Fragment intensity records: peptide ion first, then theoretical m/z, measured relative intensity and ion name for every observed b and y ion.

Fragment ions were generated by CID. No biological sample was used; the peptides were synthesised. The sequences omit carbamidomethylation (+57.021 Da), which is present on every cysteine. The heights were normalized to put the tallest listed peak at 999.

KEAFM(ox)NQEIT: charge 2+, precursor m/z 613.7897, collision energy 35
(233.15, 39) y(2)
(258.14, 14) b(2)
(312.15, 3) b(5)²⁺
(329.18, 34) b(3)
(362.19, 11) y(3)
(369.17, 11) b(6)²⁺
(433.20, 8) b(7)²⁺
(476.25, 89) b(4)
(490.25, 24) y(4)
(554.26, 999) b(9)²⁺
(604.29, 5) y(5)
(623.29, 84) b(5)
(737.33, 41) b(6)
(751.33, 29) y(6)
(865.39, 67) b(7)
(898.40, 30) y(7)
(969.43, 22) y(8)
(994.43, 290) b(8)
(1098.48, 4) y(9)
(1107.51, 73) b(9)

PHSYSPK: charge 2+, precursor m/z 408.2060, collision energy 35
(147.11, 31) y(1)
(235.12, 896) b(2)
(243.11, 18) b(4)²⁺
(244.17, 101) y(2)
(286.63, 5) b(5)²⁺
(322.15, 34) b(3)
(331.20, 59) y(3)
(359.68, 799) y(6)²⁺
(485.21, 23) b(4)
(494.26, 73) y(4)
(572.25, 95) b(5)
(581.29, 999) y(5)
(669.30, 55) b(6)
(718.35, 160) y(6)

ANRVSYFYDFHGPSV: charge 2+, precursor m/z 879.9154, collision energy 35
(302.17, 41) y(3)
(342.19, 64) b(3)
(359.19, 91) y(4)
(379.68, 2) y(7)²⁺
(419.71, 1) b(7)²⁺
(441.26, 22) b(4)
(461.21, 2) y(8)²⁺
(496.25, 127) y(5)
(501.25, 4) b(8)²⁺
(528.29, 29) b(5)
(558.76, 6) b(9)²⁺
(616.27, 2) y(10)²⁺
(632.29, 8) b(10)²⁺
(643.32, 364) y(6)
(691.35, 125) b(6)
(700.82, 216) b(11)²⁺
(709.32, 2) y(12)²⁺
(729.33, 368) b(12)²⁺
(758.35, 92) y(7)
(777.86, 69) b(13)²⁺
(787.38, 27) y(13)²⁺
(821.38, 173) b(14)²⁺
(838.42, 130) b(7)
(844.40, 15) y(14)²⁺
(921.41, 86) y(8)
(1001.48, 164) b(8)
(1068.48, 81) y(9)
(1116.51, 999) b(9)
(1231.54, 42) y(10)
(1263.58, 378) b(10)
(1318.57, 61) y(11)
(1400.64, 381) b(11)
(1417.64, 32) y(12)
(1457.66, 155) b(12)

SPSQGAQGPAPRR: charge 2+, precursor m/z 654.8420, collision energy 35
(185.09, 12) b(2)
(272.12, 14) b(3)
(391.23, 14) y(7)²⁺
(400.18, 81) b(4)
(426.74, 113) y(8)²⁺
(428.27, 116) y(3)
(455.25, 82) y(9)²⁺
(457.20, 52) b(5)
(519.28, 168) y(10)²⁺
(562.80, 999) y(11)²⁺
(596.36, 85) y(5)
(611.33, 244) y(12)²⁺
(713.32, 69) b(8)
(781.44, 72) y(7)
(810.37, 44) b(9)
(852.48, 25) y(8)
(881.41, 81) b(10)
(909.50, 98) y(9)
(978.46, 17) b(11)
(1037.56, 47) y(10)
(1134.57, 345) b(12)